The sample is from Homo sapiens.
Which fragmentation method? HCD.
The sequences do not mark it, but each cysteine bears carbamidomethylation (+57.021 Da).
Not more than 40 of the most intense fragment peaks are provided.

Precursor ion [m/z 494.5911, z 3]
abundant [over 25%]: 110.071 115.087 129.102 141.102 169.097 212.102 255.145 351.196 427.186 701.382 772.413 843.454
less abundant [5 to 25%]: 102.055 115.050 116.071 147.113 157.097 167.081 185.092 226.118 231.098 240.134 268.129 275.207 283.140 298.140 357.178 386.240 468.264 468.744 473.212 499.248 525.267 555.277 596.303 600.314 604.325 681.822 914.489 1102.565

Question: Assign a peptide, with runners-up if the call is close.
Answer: GGPAPSTAAAPAEEKK
Estimated probability: 0.99
Competing matches: n/a

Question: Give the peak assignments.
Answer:
| m/z | ion |
|---|---|
| 102.055 | immonium E |
| 115.050 | b2 |
| 129.102 | y1-H2O |
| 147.113 | y1 |
| 212.102 | b3 |
| 226.118 | int GPA |
| 240.134 | int AAP |
| 255.145 | a4 |
| 275.207 | y2 |
| 283.140 | b4 |
| 298.140 | int PAE |
| 351.196 | y6++ |
| 357.178 | int APST |
| 386.240 | y3-H2O |
| 499.248 | int PSTAAA |
| 525.267 | int PAPSTA |
| 555.277 | int PAEEK |
| 600.314 | y12++ |
| 604.325 | y5 |
| 701.382 | y6 |
| 772.413 | y7 |
| 843.454 | y8 |
| 914.489 | y9 |
| 1102.565 | y11 |

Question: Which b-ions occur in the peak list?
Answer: b2, b3 and b4.